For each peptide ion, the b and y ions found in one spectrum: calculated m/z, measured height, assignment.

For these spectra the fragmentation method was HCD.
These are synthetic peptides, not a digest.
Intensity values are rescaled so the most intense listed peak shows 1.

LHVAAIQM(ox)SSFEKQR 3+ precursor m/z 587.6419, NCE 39
(175.119,0.28) (y1)
(216.140,0.04) (y3^2)
(251.150,1.00) (b2)
(303.178,0.14) (y2)
(350.219,0.25) (b3)
(354.195,0.03) (y5^2)
(397.711,0.04) (y6^2)
(421.256,0.08) (b4)
(431.272,0.22) (y3)
(440.739,0.02) (b8^2)
(441.227,0.03) (y7^2)
(492.293,0.37) (b5)
(514.745,0.02) (y8^2)
(560.315,0.18) (y4)
(578.774,0.04) (y9^2)
(605.377,0.15) (b6)
(635.316,0.03) (y10^2)
(670.835,0.01) (y11^2)
(706.354,0.02) (y12^2)
(707.383,0.20) (y5)
(733.436,0.05) (b7)
(794.416,0.23) (y6)
(881.448,0.34) (y7)
(1028.483,0.07) (y8)
(1156.542,0.05) (y9)

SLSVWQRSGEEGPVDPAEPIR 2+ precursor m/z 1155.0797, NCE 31
(175.119,0.05) (y1)
(385.256,0.11) (y3)
(682.388,1.00) (y6)
(1050.558,0.05) (y10)
(1130.559,0.02) (b10)
(1179.600,0.02) (y11)
(1259.601,0.04) (b11)
(1452.697,0.02) (y14)
(1627.771,0.47) (b15)
(1924.904,0.02) (b18)

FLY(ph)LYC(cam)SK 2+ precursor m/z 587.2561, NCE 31
(147.113,0.05) (y1)
(234.145,0.11) (y2)
(261.160,0.24) (b2)
(394.175,0.33) (y3)
(504.189,0.27) (b3)
(513.722,0.34) (y7^2)
(557.239,0.32) (y4)
(617.273,0.07) (b4)
(670.323,0.30) (y5)
(780.337,0.02) (b5)
(913.353,1.00) (y6)
(1026.437,0.21) (y7)

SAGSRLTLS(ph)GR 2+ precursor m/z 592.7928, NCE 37
(159.076,0.68) (b2)
(175.119,1.00) (y1)
(216.098,0.26) (b3)
(232.140,0.49) (y2)
(303.130,0.09) (b4)
(337.185,0.04) (b7^2)
(459.231,0.50) (b5)
(549.277,0.07) (y10^2)
(572.315,0.21) (b6)
(673.363,0.43) (b7)
(786.447,0.14) (b8)

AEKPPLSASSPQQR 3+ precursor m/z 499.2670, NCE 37
(175.119,0.15) (y1)
(201.087,0.12) (b2)
(262.147,0.03) (b5^2)
(264.648,0.39) (y4^2)
(303.178,0.09) (y2)
(308.164,0.03) (y5^2)
(329.182,0.03) (b3)
(426.235,0.12) (b4)
(431.236,0.17) (y3)
(528.289,1.00) (y4)
(584.309,0.15) (y11^2)
(615.321,0.33) (y5)
(636.372,0.07) (b6)
(702.353,0.55) (y6)
(723.404,0.11) (b7)
(773.390,0.17) (y7)
(794.441,0.05) (b8)
(860.422,0.28) (y8)
(973.506,0.03) (y9)
(1070.559,0.05) (y10)

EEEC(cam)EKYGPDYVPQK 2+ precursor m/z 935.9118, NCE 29
(147.113,0.03) (y1)
(259.092,0.02) (b2)
(275.171,0.05) (y2)
(372.224,1.00) (y3)
(471.293,0.05) (y4)
(548.166,0.03) (b4)
(634.356,0.07) (y5)
(677.208,0.03) (b5)
(742.348,0.05) (y12^2)
(805.303,0.03) (b6)
(806.869,0.07) (y13^2)
(846.436,0.05) (y7)
(871.391,0.03) (y14^2)
(903.457,0.15) (y8)
(968.367,0.10) (b7)
(1025.388,0.03) (b8)
(1066.520,0.12) (y9)
(1194.615,0.05) (y10)
(1237.468,0.07) (b10)
(1323.658,0.02) (y11)
(1499.599,0.20) (b12)

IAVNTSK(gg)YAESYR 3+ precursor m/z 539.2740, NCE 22
(175.119,0.02) (y1)
(185.128,0.39) (b2)
(284.197,0.06) (b3)
(313.151,0.02) (y5^2)
(338.182,0.03) (y2)
(394.682,0.04) (y6^2)
(398.240,0.03) (b4)
(414.732,0.02) (b7^2)
(425.214,0.13) (y3)
(496.264,0.02) (b8^2)
(499.287,0.03) (b5)
(515.751,0.06) (y7^2)
(531.783,0.03) (b9^2)
(554.257,0.25) (y4)
(559.267,0.09) (y8^2)
(586.320,0.02) (b6)
(596.304,0.02) (b10^2)
(609.791,0.16) (y9^2)
(625.294,0.28) (y5)
(666.813,0.38) (y10^2)
(716.347,1.00) (y11^2)
(751.865,0.63) (y12^2)
(788.357,0.21) (y6)
(828.457,0.03) (b7)
(1030.495,0.02) (y7)
(1117.527,0.03) (y8)
(1218.575,0.02) (y9)

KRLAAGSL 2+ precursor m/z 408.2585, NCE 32
(132.102,1.00) (y1)
(219.134,0.59) (y2)
(342.711,0.10) (b7^2)
(469.325,0.15) (b4)
(540.362,0.34) (b5)
(597.383,0.72) (b6)
(684.415,0.51) (b7)
(687.415,0.12) (y7)

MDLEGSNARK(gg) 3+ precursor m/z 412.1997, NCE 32
(247.075,0.55) (b2)
(261.156,0.06) (y1)
(345.188,0.11) (y5^2)
(360.159,0.09) (b3)
(417.257,0.43) (y2)
(488.294,0.22) (y3)
(602.337,0.19) (y4)
(689.369,0.67) (y5)
(746.390,1.00) (y6)
(875.433,0.53) (y7)

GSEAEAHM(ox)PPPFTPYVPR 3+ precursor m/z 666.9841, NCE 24
(145.061,0.04) (b2)
(272.172,0.06) (y2)
(274.103,0.04) (b3)
(316.182,0.55) (y5^2)
(345.140,0.03) (b4)
(366.706,0.16) (y6^2)
(371.240,0.07) (y3)
(415.161,0.12) (b8^2)
(463.687,0.16) (b9^2)
(474.183,0.02) (b5)
(512.214,0.32) (b10^2)
(534.303,0.07) (y4)
(537.293,0.19) (y9^2)
(560.740,0.10) (b11^2)
(585.819,0.15) (y10^2)
(631.356,1.00) (y5)
(634.274,0.12) (b12^2)
(682.279,0.03) (b7)
(684.798,0.26) (b13^2)
(727.866,0.06) (y12^2)
(732.404,0.29) (y6)
(763.385,0.07) (y13^2)
(827.906,0.08) (y14^2)
(829.315,0.33) (b8)
(863.424,0.14) (y15^2)
(879.472,0.16) (y7)
(926.367,0.10) (b9)
(927.946,0.07) (y16^2)
(976.525,0.32) (y8)
(1023.420,0.04) (b10)
(1073.578,0.06) (y9)
(1170.631,0.10) (y10)
(1267.541,0.09) (b12)
(1368.589,0.08) (b13)

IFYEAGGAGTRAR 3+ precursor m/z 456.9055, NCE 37
(175.119,0.74) (y1)
(246.156,0.12) (y2)
(261.160,0.19) (b2)
(280.667,0.04) (y5^2)
(316.185,0.06) (y6^2)
(344.696,0.11) (y7^2)
(373.207,0.25) (y8^2)
(402.257,0.03) (y3)
(408.725,1.00) (y9^2)
(473.247,0.57) (y10^2)
(554.778,0.95) (y11^2)
(560.326,0.08) (y5)
(628.313,0.46) (y12^2)
(688.385,0.05) (y7)
(745.406,0.15) (y8)
(816.443,0.22) (y9)
(945.486,0.06) (y10)

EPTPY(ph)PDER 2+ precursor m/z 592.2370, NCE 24
(175.119,0.01) (y1)
(304.162,0.11) (y2)
(328.150,0.02) (b3)
(428.665,1.00) (y6^2)
(479.189,0.21) (y7^2)
(516.241,0.27) (y4)
(527.716,0.02) (y8^2)
(759.271,0.02) (y5)
(856.324,0.18) (y6)
(880.312,0.02) (b7)
(957.371,0.04) (y7)